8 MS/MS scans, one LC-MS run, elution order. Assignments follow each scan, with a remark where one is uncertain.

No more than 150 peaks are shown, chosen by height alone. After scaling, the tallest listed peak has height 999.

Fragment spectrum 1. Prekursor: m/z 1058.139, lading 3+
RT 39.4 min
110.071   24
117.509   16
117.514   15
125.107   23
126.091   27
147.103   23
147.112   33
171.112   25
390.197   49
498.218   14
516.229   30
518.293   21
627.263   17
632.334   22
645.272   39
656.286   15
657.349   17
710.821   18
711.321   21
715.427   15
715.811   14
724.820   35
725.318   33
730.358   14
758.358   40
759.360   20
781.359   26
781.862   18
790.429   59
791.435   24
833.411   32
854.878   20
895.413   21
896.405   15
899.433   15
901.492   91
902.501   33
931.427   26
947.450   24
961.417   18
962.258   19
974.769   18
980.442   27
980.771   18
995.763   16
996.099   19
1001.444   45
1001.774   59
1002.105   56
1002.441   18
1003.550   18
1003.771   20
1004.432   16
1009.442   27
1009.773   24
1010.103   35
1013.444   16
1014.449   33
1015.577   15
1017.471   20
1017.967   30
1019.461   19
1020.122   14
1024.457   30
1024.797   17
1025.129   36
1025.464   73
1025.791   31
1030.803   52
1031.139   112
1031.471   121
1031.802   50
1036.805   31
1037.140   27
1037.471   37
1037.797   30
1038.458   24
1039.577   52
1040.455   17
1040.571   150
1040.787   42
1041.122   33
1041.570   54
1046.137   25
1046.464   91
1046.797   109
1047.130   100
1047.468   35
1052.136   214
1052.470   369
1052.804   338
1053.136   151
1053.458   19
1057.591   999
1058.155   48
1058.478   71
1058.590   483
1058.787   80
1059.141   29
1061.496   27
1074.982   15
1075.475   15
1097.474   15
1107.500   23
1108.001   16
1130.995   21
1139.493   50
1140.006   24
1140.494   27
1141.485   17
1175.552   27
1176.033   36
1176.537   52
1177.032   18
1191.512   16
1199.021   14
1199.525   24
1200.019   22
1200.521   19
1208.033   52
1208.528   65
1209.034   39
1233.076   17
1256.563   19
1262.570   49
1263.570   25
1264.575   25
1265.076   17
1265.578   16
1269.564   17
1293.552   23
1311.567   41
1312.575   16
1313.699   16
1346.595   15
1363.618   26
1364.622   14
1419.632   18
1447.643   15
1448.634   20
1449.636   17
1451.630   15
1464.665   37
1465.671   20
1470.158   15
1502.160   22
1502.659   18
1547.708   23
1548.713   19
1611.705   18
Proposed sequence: [Acetyl]-KTEDEIHEDTAHLM[Oxidation]TTSNNNSNNKNEK (confidence 90%)
Fragment annotation: imm(H) (110.071); y1 (147.112); b1 (171.112); y3 (390.197); b4-18 (498.218); b4 (516.229); y4 (518.293); b5-18 (627.263); y5 (632.334); b5 (645.272); b11^2+ (656.286); b12-18^2+ (715.811); b12^2+ (724.820); b12^2+ isotope (725.318); a6 (730.358); b6 (758.358); b6 isotope (759.360); b13^2+ (781.359); b13^2+ isotope (781.862); y7 (833.411); b14^2+ (854.878); b7 (895.413); b15-18^2+ (896.405); y16-64^2+ (899.433); y16^2+ (931.427); y8 (947.450); y26^3+ (1001.444); y26^3+ isotope (1001.774); y26^3+ 2nd isotope (1002.105); y26^3+ 3rd isotope (1002.441); y18^2+ (1017.471); y18^2+ isotope (1017.967); b8 (1024.457); parent-64^3+ (1036.805); parent-64^3+ isotope (1037.140); parent-64^3+ 2nd isotope (1037.471); parent-64^3+ 3rd isotope (1037.797); parent-18^3+ (1052.136); parent-18^3+ isotope (1052.470); parent-18^3+ 2nd isotope (1052.804); parent-18^3+ 3rd isotope (1053.136); y9 (1061.496); y19^2+ (1074.982); y19^2+ isotope (1075.475); y20-17^2+ (1130.995); b9 (1139.493); b9 isotope (1140.494); y21-64^2+ (1176.033); y21-64^2+ isotope (1176.537); y21-64^2+ 2nd isotope (1177.032); y21-18^2+ (1199.021); y21-17^2+ (1199.525); y21-17^2+ isotope (1200.019); y21-17^2+ 2nd isotope (1200.521); y21^2+ (1208.033); y21^2+ isotope (1208.528); y21^2+ 2nd isotope (1209.034); y11 (1262.570); y11 isotope (1263.570); y22^2+ (1264.575); y22^2+ isotope (1265.076); y22^2+ 2nd isotope (1265.578); b11-18 (1293.552); b11 (1311.567); b11 isotope (1312.575); y12-17 (1346.595); y12 (1363.618); y12 isotope (1364.622); y13-17 (1447.643); b12 (1448.634); b12 isotope (1449.636); y13 (1464.665); y13 isotope (1465.671); y14-64 (1547.708); y14-64 isotope (1548.713); y14 (1611.705)

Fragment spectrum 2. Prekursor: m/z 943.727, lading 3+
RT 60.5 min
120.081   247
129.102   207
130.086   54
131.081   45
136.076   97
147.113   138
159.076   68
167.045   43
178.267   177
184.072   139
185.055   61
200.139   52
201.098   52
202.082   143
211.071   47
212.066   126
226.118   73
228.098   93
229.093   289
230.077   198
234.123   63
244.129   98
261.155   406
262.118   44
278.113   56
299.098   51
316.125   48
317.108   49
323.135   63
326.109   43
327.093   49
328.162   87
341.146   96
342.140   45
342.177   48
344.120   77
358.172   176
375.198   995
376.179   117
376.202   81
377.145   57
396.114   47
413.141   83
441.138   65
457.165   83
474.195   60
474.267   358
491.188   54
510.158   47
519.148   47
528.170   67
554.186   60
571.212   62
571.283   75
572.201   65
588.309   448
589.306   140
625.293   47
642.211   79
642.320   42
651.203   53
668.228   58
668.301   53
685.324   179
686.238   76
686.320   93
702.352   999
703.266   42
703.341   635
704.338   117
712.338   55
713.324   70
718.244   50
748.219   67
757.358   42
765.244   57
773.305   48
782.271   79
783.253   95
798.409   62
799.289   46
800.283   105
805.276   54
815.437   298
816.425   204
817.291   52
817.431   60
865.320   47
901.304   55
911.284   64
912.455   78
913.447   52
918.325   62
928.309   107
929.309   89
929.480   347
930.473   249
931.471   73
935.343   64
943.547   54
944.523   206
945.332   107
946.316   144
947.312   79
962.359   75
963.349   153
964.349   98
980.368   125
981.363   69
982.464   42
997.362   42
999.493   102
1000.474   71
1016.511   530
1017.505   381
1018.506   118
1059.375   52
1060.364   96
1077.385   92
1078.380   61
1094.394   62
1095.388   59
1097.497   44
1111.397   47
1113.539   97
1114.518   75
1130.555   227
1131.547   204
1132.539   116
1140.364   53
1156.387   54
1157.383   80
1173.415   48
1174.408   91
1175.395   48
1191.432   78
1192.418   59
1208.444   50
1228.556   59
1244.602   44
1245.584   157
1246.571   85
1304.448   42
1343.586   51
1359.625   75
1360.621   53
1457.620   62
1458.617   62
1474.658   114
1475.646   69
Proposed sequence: GTSNNNN[Deamidated]NYNNFDNN[Deamidated]NSNINNVNNK (confidence 40%); else GTSNNN[Deamidated]NNYNNFDNN[Deamidated]NSNINNVNNK (confidence 35%)
The peaks do not settle the modification site.
Fragment annotation (top candidate): imm(F) (120.081); y1-18 (129.102); y1-17 (130.086); y2^2+ (131.081); imm(Y) (136.076); y1 (147.113); b2 (159.076); SN-18 internal (184.072); NN-28 internal (201.098); SN internal (202.082); b3-18 (228.098); NN internal (229.093); NN[Deamidated] internal (230.077); NF-28 internal (234.123); y2-17 (244.129); y2 (261.155); NF internal (262.118); NY internal (278.113); N[Deamidated]NS-18 internal (299.098); SNN internal (316.125); N[Deamidated]NS internal (317.108); NNV internal (328.162); b4-18 (342.140); NIN internal (342.177); NNN[Deamidated] internal (344.120); y3-17 (358.172); y3 (375.198); y3 isotope (376.202); NFD internal (377.145); b5-17 (457.165); b5 (474.195); y4 (474.267); NNFD internal (491.188); b6-17 (571.212); y5-17 (571.283); y5 (588.309); y6-17 (685.324); b7-17 (686.238); y6 (702.352); b7 (703.266); y7-17 (798.409); b8-18 (799.289); b8-17 (800.283); y7 (815.437); y8-17 (912.455); y8 (929.480); b9-18 (962.359); b9-17 (963.349); b9-17 isotope (964.349); b9 (980.368); b9 isotope (981.363); y9-17 (999.493); y9 (1016.511); b10-17 (1077.385); b10-17 isotope (1078.380); y10 (1130.555); b11-17 (1191.432); y11-17 (1228.556); y11 (1245.584); y12 (1359.625); y12 isotope (1360.621); y13-17 (1457.620); y13-17 isotope (1458.617); y13 (1474.658)

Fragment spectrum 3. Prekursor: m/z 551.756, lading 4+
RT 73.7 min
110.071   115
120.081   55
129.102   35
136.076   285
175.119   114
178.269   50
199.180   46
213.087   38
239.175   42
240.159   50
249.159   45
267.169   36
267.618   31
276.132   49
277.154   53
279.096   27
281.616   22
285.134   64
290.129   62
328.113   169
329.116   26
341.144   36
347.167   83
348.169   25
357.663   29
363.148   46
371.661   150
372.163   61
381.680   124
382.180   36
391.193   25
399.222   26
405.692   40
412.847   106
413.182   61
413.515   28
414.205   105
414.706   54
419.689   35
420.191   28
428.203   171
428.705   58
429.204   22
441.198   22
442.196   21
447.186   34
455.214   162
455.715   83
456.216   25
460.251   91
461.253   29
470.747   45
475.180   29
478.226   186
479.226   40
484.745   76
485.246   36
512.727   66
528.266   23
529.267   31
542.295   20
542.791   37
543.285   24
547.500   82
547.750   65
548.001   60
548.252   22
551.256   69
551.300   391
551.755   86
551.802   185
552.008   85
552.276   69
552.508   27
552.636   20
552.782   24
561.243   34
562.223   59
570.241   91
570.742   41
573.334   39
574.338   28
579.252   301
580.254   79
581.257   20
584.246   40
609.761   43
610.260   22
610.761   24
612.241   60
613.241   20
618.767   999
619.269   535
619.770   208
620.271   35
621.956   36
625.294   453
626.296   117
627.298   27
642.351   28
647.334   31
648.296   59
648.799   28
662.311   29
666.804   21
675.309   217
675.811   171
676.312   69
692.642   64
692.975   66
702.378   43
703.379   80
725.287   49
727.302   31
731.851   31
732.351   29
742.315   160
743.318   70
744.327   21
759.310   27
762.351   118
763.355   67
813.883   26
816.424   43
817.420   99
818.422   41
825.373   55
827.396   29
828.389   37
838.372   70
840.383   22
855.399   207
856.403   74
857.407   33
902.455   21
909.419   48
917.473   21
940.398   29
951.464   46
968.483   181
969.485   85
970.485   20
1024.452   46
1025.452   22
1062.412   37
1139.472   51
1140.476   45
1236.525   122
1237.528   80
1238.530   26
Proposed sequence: KN[Ammonia-loss]DTHYLLPDDFHFSTDR (confidence 70%)
Fragment annotation: imm(H) (110.071); imm(F) (120.081); imm(Y) (136.076); y1 (175.119); b4-17^2+ (213.087); YL-28 internal (249.159); YL internal (277.154); b5-17^2+ (281.616); FH internal (285.134); b5^2+ (290.129); PDD internal (328.113); PDD internal isotope (329.116); b3 (341.144); b6-17^2+ (363.148); b6^2+ (371.661); b6^2+ isotope (372.163); y6^2+ (381.680); y6^2+ isotope (382.180); y3 (391.193); y10^3+ (412.847); y10^3+ isotope (413.182); y10^3+ 2nd isotope (413.515); b7-17^2+ (419.689); b7-17^2+ isotope (420.191); b7^2+ (428.203); b7^2+ isotope (428.705); b7^2+ 2nd isotope (429.204); LPDD internal (441.198); b4 (442.196); y7^2+ (455.214); y7^2+ isotope (455.715); y7^2+ 2nd isotope (456.216); PDDF internal (475.180); y4 (478.226); y4 isotope (479.226); b8^2+ (484.745); b8^2+ isotope (485.246); y8^2+ (512.727); parent-17^4+ (547.500); parent-17^4+ isotope (547.750); parent-17^4+ 2nd isotope (548.001); parent-17^4+ 3rd isotope (548.252); a5 (551.256); parent^4+ (551.755); parent^4+ isotope (552.008); b5-18 (561.243); b5-17 (562.223); y9^2+ (570.241); y9^2+ isotope (570.742); b5 (579.252); b5 isotope (580.254); b5 2nd isotope (581.257); y10-18^2+ (609.761); y10-18^2+ isotope (610.260); y10-18^2+ 2nd isotope (610.761); PDDFH internal (612.241); PDDFH internal isotope (613.241); y10^2+ (618.767); y10^2+ isotope (619.269); y10^2+ 2nd isotope (619.770); y10^2+ 3rd isotope (620.271); y15^3+ (621.956); y5 (625.294); y5 isotope (626.296); y5 2nd isotope (627.298); b11^2+ (648.296); b11^2+ isotope (648.799); y11^2+ (675.309); y11^2+ isotope (675.811); y11^2+ 2nd isotope (676.312); y17^3+ (692.642); y17^3+ isotope (692.975); b6-17 (725.287); y12^2+ (731.851); y12^2+ isotope (732.351); b6 (742.315); b6 isotope (743.318); b6 2nd isotope (744.327); PDDFHF internal (759.310); y6 (762.351); y6 isotope (763.355); b7-17 (838.372); b7 (855.399); b7 isotope (856.403); b7 2nd isotope (857.407); y7 (909.419); b8-17 (951.464); b8 (968.483); b8 isotope (969.485); b8 2nd isotope (970.485); y8 (1024.452); y8 isotope (1025.452); y9 (1139.472); y9 isotope (1140.476); y10 (1236.525); y10 isotope (1237.528); y10 2nd isotope (1238.530)

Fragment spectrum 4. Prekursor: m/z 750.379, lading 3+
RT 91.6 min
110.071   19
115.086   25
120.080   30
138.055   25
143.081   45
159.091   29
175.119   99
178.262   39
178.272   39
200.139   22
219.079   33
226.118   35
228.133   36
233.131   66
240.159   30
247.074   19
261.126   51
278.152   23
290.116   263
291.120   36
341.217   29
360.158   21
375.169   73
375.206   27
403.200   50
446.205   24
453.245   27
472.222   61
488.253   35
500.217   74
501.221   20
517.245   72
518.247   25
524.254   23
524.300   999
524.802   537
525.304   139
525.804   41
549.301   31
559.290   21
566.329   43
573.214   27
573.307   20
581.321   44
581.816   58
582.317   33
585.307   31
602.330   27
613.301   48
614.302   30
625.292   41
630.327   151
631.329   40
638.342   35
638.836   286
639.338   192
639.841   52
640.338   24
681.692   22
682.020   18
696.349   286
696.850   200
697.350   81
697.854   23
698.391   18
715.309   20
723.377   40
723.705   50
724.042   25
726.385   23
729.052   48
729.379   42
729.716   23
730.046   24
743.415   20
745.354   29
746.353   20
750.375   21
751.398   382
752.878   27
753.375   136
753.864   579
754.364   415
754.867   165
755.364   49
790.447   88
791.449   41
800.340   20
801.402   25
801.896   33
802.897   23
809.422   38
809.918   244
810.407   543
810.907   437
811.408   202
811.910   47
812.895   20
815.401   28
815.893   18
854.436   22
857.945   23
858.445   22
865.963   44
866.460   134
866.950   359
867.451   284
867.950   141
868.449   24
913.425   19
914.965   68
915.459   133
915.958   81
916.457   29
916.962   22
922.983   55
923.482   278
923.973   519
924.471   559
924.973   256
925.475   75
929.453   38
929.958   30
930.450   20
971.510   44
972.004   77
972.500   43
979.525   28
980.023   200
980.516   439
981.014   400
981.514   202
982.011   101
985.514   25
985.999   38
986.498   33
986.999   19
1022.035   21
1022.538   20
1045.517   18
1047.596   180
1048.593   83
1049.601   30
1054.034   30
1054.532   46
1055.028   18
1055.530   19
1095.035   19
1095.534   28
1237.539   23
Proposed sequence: AAM[Oxidation]LNLIN[Deamidated]DNN[Deamidated]TRPYILER (confidence 98%)
Fragment annotation: a2 (115.086); b2 (143.081); y1 (175.119); LN-28 internal (200.139); AM[Oxidation] internal (219.079); b3-64 (226.118); LN internal (228.133); M[Oxidation]L-28 internal (233.131); M[Oxidation]L internal (261.126); b3 (290.116); b3 isotope (291.120); LNL internal (341.217); M[Oxidation]LN internal (375.169); a4 (375.206); b4 (403.200); AM[Oxidation]LN internal (446.205); b5-64 (453.245); M[Oxidation]LNL internal (488.253); b5-17 (500.217); b5-17 isotope (501.221); b5 (517.245); b5 isotope (518.247); y8^2+ (524.300); y8^2+ isotope (524.802); y8^2+ 2nd isotope (525.304); y8^2+ 3rd isotope (525.804); b6-64 (566.329); y9-17^2+ (573.307); y9^2+ (581.816); y9^2+ isotope (582.317); a6 (602.330); b6-17 (613.301); b6-17 isotope (614.302); b6 (630.327); b6 isotope (631.329); y10^2+ (638.836); y10^2+ isotope (639.338); y10^2+ 2nd isotope (639.841); y10^2+ 3rd isotope (640.338); y11^2+ (696.349); y11^2+ isotope (696.850); y11^2+ 2nd isotope (697.350); y11^2+ 3rd isotope (697.854); b7-17 (726.385); parent-64^3+ (729.052); b7 (743.415); y12-17^2+ (745.354); parent^3+ (750.375); y12^2+ (753.864); y12^2+ isotope (754.364); y12^2+ 2nd isotope (754.867); y12^2+ 3rd isotope (755.364); y6 (790.447); y6 isotope (791.449); y13-18^2+ (801.402); y13-17^2+ (801.896); y13^2+ (810.407); y13^2+ isotope (810.907); y13^2+ 2nd isotope (811.408); y13^2+ 3rd isotope (811.910); y14-18^2+ (857.945); y14-18^2+ isotope (858.445); y14^2+ (866.950); y14^2+ isotope (867.451); y14^2+ 2nd isotope (867.950); y14^2+ 3rd isotope (868.449); y15-18^2+ (914.965); y15-17^2+ (915.459); y15-17^2+ isotope (915.958); y15-17^2+ 2nd isotope (916.457); y15-17^2+ 3rd isotope (916.962); y15^2+ (923.973); y15^2+ isotope (924.471); y15^2+ 2nd isotope (924.973); y15^2+ 3rd isotope (925.475); y16-18^2+ (971.510); y16-17^2+ (972.004); y16-17^2+ isotope (972.500); y16^2+ (980.516); y16^2+ isotope (981.014); y16^2+ 2nd isotope (981.514); y16^2+ 3rd isotope (982.011); y17-64^2+ (1022.035); y17-64^2+ isotope (1022.538); y17-17^2+ (1045.517); y8 (1047.596); y8 isotope (1048.593); y8 2nd isotope (1049.601); y17^2+ (1054.034); y17^2+ isotope (1054.532); y17^2+ 2nd isotope (1055.028); y17^2+ 3rd isotope (1055.530)

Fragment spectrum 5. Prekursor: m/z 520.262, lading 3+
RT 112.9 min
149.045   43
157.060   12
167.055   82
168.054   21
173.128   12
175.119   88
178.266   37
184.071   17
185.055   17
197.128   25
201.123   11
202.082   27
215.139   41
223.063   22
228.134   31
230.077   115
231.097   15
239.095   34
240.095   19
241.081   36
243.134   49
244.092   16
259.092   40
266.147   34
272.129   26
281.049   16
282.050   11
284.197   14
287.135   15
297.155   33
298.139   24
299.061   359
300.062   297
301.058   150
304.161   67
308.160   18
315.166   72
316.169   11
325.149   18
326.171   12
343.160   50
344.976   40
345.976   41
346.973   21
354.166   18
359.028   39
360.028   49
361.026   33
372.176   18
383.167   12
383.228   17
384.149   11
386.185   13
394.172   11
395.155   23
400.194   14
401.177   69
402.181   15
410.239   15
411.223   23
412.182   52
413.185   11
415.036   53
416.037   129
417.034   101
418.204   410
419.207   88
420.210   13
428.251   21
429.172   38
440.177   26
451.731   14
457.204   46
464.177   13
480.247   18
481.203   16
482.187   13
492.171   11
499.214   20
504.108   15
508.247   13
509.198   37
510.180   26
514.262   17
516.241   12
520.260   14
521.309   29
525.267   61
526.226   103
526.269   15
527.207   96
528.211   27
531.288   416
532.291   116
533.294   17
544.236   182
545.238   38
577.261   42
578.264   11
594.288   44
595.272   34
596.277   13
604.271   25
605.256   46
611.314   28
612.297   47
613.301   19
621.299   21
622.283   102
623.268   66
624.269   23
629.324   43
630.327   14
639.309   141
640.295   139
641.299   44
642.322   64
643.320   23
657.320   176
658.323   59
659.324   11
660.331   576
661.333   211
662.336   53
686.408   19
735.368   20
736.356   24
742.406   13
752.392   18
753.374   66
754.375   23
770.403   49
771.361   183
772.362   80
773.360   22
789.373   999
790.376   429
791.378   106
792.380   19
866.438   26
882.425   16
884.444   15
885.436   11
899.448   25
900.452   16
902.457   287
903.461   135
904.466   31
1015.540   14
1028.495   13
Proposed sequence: NN[Deamidated]LNSLIEEINER (confidence 65%); else N[Deamidated]NLNSLIEEINER (confidence 30%)
The peaks do not settle the modification site.
Fragment annotation (top candidate): SL-28 internal (173.128); y1 (175.119); SL internal (201.123); a2 (202.082); IE-28 internal (215.139); LN internal (228.134); b2 (230.077); EE-28 internal (231.097); EE-18 internal (241.081); IE internal (243.134); NE internal (244.092); EE internal (259.092); y4^2+ (266.147); y2-17 (287.135); y2 (304.161); a3 (315.166); a3 isotope (316.169); b3-18 (325.149); b3 (343.160); IEE-18 internal (354.166); IEE internal (372.176); y6-18^2+ (386.185); y3-18 (400.194); y3-17 (401.177); y3-17 isotope (402.181); y3 (418.204); y3 isotope (419.207); y3 2nd isotope (420.210); LNSL internal (428.251); b4-17 (440.177); y7^2+ (451.731); b4 (457.204); parent-18^3+ (514.262); a5 (516.241); parent^3+ (520.260); b5-18 (526.226); b5-17 (527.207); b5-17 isotope (528.211); y4 (531.288); y4 isotope (532.291); y4 2nd isotope (533.294); b5 (544.236); b5 isotope (545.238); a6 (629.324); a6 isotope (630.327); b6-18 (639.309); b6-17 (640.295); b6-17 isotope (641.299); y5-18 (642.322); y5-18 isotope (643.320); b6 (657.320); b6 isotope (658.323); b6 2nd isotope (659.324); y5 (660.331); y5 isotope (661.333); y5 2nd isotope (662.336); a7 (742.406); b7-18 (752.392); b7-17 (753.374); b7-17 isotope (754.375); b7 (770.403); y6-18 (771.361); y6-18 isotope (772.362); y6-18 2nd isotope (773.360); y6 (789.373); y6 isotope (790.376); y6 2nd isotope (791.378); y6 3rd isotope (792.380); b8-17 (882.425); y7-18 (884.444); y7-17 (885.436); b8 (899.448); b8 isotope (900.452); y7 (902.457); y7 isotope (903.461); y7 2nd isotope (904.466); y8 (1015.540); b9 (1028.495)

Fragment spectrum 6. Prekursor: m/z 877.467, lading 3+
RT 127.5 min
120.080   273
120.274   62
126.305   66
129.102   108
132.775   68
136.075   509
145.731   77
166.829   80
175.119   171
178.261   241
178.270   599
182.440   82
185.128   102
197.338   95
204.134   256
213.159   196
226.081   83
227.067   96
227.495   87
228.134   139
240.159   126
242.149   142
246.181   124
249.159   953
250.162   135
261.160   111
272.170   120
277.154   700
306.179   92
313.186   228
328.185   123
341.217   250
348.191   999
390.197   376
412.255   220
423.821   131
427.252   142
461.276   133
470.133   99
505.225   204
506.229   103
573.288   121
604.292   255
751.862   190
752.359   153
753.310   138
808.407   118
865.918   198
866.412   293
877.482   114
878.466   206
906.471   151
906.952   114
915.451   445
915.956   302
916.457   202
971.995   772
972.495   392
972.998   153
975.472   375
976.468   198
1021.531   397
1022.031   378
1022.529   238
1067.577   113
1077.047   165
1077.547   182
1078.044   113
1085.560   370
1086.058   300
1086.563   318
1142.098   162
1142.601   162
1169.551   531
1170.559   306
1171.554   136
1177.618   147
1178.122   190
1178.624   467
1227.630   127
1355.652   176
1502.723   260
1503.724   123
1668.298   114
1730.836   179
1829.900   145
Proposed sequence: YIALQVIVDIFSVH[Carbamidomethyl]GNTVVDGEGK (confidence 75%)
Fragment annotation: imm(F) (120.080); y1-18 (129.102); imm(Y) (136.075); IA internal (185.128); y2 (204.134); VI internal (213.159); QV internal (228.134); LQ internal (242.149); a2 (249.159); a2 isotope (250.162); IF internal (261.160); b2 (277.154); ALQ internal (313.186); IVD internal (328.185); LQV internal (341.217); b3 (348.191); y4 (390.197); ALQV internal (412.255); VIVD internal (427.252); b4 (461.276); y5 (505.225); y5 isotope (506.229); y6 (604.292); y14^2+ (751.862); y14^2+ isotope (752.359); y15^2+ (808.407); y16^2+ (865.918); y16^2+ isotope (866.412); y17^2+ (915.451); y17^2+ isotope (915.956); y17^2+ 2nd isotope (916.457); y18^2+ (971.995); y18^2+ isotope (972.495); y18^2+ 2nd isotope (972.998); y10 (975.472); y10 isotope (976.468); y19^2+ (1021.531); y19^2+ isotope (1022.031); y19^2+ 2nd isotope (1022.529); y20-17^2+ (1077.047); y20-17^2+ isotope (1077.547); y20-17^2+ 2nd isotope (1078.044); y20^2+ (1085.560); y20^2+ isotope (1086.058); y20^2+ 2nd isotope (1086.563); y21^2+ (1142.098); y21^2+ isotope (1142.601); y11 (1169.551); y11 isotope (1170.559); y11 2nd isotope (1171.554); y22^2+ (1177.618); y22^2+ isotope (1178.122); y22^2+ 2nd isotope (1178.624); y13 (1355.652); y14 (1502.723); y14 isotope (1503.724); y16 (1730.836); y17 (1829.900)

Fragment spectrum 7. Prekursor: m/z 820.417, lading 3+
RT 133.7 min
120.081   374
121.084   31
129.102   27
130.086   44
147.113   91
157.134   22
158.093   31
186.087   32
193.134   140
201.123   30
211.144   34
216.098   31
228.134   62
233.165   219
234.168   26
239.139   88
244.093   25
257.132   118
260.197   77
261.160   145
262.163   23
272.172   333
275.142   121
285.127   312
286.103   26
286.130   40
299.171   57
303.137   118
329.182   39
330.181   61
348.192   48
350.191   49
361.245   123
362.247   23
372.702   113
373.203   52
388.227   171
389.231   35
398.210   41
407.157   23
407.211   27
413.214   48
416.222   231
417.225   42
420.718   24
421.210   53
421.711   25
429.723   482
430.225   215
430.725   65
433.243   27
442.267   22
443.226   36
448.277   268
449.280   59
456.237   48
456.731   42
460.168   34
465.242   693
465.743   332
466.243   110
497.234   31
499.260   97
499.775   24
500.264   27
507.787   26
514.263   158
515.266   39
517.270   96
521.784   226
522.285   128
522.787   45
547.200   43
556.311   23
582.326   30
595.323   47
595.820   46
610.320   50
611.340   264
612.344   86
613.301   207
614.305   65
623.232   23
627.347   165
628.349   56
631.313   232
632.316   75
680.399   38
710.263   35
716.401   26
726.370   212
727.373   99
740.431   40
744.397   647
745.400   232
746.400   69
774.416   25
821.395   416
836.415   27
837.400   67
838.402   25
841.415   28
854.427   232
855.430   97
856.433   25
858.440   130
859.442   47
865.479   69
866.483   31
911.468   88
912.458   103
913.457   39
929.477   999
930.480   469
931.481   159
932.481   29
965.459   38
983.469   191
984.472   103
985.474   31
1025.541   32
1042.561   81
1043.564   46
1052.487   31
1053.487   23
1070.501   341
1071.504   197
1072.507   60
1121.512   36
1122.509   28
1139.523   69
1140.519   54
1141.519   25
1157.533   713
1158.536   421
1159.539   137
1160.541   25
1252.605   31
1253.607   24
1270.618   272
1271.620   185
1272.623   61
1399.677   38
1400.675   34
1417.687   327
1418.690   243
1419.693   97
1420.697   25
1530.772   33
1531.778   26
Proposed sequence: unassigned

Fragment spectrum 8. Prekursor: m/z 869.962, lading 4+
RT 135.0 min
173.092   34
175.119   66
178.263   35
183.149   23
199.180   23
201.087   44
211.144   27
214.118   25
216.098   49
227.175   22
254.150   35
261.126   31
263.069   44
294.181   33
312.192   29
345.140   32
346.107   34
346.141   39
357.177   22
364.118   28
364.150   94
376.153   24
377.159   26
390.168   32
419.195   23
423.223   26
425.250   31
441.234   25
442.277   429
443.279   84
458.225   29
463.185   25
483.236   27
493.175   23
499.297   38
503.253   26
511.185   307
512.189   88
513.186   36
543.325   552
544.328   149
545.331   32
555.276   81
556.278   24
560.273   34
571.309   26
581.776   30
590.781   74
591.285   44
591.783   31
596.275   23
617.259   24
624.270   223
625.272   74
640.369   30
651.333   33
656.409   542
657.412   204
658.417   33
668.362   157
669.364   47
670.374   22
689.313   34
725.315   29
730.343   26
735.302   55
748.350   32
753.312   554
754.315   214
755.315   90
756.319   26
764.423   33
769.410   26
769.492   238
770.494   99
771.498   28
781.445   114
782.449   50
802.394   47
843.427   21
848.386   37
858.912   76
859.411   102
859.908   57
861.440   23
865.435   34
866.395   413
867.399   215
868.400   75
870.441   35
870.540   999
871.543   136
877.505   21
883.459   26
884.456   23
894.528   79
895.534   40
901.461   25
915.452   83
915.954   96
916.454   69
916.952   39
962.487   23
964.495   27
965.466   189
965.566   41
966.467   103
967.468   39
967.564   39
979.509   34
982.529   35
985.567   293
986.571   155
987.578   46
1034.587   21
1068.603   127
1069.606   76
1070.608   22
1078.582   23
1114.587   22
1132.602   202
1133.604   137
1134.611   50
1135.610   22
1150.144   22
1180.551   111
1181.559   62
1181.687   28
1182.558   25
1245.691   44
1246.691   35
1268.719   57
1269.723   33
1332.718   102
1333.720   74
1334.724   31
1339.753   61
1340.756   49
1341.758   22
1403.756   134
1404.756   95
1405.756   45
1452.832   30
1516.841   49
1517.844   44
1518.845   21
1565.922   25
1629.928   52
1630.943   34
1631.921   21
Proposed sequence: [Acetyl]-SSYMLELVNTPLTENILIASLM[Oxidation]DTLITPAVR (confidence 75%)
Fragment annotation: y1 (175.119); PL-28 internal (183.149); IL-28 internal (199.180); PL internal (211.144); VN internal (214.118); NT internal (216.098); IL internal (227.175); LM[Oxidation] internal (261.126); M[Oxidation]D internal (263.069); TPL-18 internal (294.181); TPL internal (312.192); TEN internal (345.140); M[Oxidation]DT-18 internal (346.107); ENI internal (357.177); M[Oxidation]DT internal (364.118); LM[Oxidation]D internal (376.153); ASLM[Oxidation] internal (419.195); y4-17 (425.250); PLTE internal (441.234); y4 (442.277); y4 isotope (443.279); LTEN internal (458.225); SLM[Oxidation]D internal (463.185); b4-18 (493.175); b4 (511.185); b4 isotope (512.189); y5 (543.325); y5 isotope (544.328); y5 2nd isotope (545.331); PLTEN internal (555.276); PLTEN internal isotope (556.278); a5 (596.275); b5 (624.270); b5 isotope (625.272); y6 (656.409); y6 isotope (657.412); y6 2nd isotope (658.417); PLTENI internal (668.362); PLTENI internal isotope (669.364); PLTENI internal 2nd isotope (670.374); a6 (725.315); b6-18 (735.302); b6 (753.312); b6 isotope (754.315); b6 2nd isotope (755.315); b6 3rd isotope (756.319); y7 (769.492); y7 isotope (770.494); y7 2nd isotope (771.498); b7-18 (848.386); b7 (866.395); b7 isotope (867.399); b7 2nd isotope (868.400); b8 (965.466); b8 isotope (966.467); b8 2nd isotope (967.468); y9-18 (967.564); y9 (985.567); y9 isotope (986.571); y9 2nd isotope (987.578); y10-64 (1068.603); y10-64 isotope (1069.606); y10-64 2nd isotope (1070.608); y10-18 (1114.587); y10 (1132.602); y10 isotope (1133.604); y10 2nd isotope (1134.611); y10 3rd isotope (1135.610); b10 (1180.551); b10 isotope (1181.559); y11-64 (1181.687); b10 2nd isotope (1182.558); y11 (1245.691); y11 isotope (1246.691); y12-64 (1268.719); y12-64 isotope (1269.723); y12 (1332.718); y12 isotope (1333.720); y12 2nd isotope (1334.724); y13-64 (1339.753); y13-64 isotope (1340.756); y13-64 2nd isotope (1341.758); y13 (1403.756); y13 isotope (1404.756); y13 2nd isotope (1405.756); y14-64 (1452.832); y14 (1516.841); y14 isotope (1517.844); y14 2nd isotope (1518.845); y15-64 (1565.922); y15 (1629.928); y15 isotope (1630.943)

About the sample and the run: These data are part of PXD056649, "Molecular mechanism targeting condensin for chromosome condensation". The biological source of the sample is Saccharomyces cerevisiae. Purified proteins crosslinked with BS3 (or EDC/NHS), resolved by SDS-PAGE, bands reduced, alkylated, digested with GluC plus trypsin or trypsin only; EASY-Spray 50 cm C18 nanoLC, Orbitrap Fusion Lumos, high/high MS and MS2 in Orbitrap. Conditions of this sample: material: recombinant Sgo1 (350-590) with Ycg1 (6-932, delta 499-555)-Brn1 (384-529); treatment: BS3 crosslinking; extract: gel band, trypsin digest. Enzyme: trypsin. Instrument: Orbitrap Fusion Lumos.